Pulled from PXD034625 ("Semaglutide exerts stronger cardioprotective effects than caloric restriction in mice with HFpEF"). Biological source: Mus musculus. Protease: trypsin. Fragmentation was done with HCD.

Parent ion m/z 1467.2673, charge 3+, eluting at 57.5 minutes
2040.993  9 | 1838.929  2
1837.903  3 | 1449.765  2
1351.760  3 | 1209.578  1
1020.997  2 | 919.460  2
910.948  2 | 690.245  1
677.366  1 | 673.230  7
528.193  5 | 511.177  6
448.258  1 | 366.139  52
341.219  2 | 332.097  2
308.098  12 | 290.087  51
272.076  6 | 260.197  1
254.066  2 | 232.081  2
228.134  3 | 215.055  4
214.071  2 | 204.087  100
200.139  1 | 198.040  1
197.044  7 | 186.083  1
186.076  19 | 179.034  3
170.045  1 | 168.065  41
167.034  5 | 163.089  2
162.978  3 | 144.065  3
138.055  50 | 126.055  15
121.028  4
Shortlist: {"NLINDYVSN[Glycan:HexNAc4Hex7NeuGc2]QTQGMIK picked at isotope +1": "very likely, 90%"}
Mods: an N-glycan of composition HexNAc4Hex7NeuGc2 on N9
Monoisotopic mass: 4397.7719 Da
Intensity explained: 81%
Bond coverage: 6 of 15
Organism: Mus musculus
Explained peaks: HexNAc fragment oxonium at 138.055 | HexNAc fragment oxonium at 144.065 | HexNAc-2H2O oxonium at 168.065 | HexNAc-H2O oxonium at 186.076 | a2 at 200.139 | HexNAc oxonium at 204.087 | b2 at 228.134 | y2 at 260.197 | NeuGc-H2O oxonium at 290.087 | NeuGc oxonium at 308.098 | b3 at 341.219 | HexHexNAc oxonium at 366.139 | y4 at 448.258 | Hex2HexNAc oxonium at 528.193 | y6 at 677.366 | b8 at 919.460 | Y1 2+ at 1020.997 | Y0 at 1837.903 | Y1 at 2040.993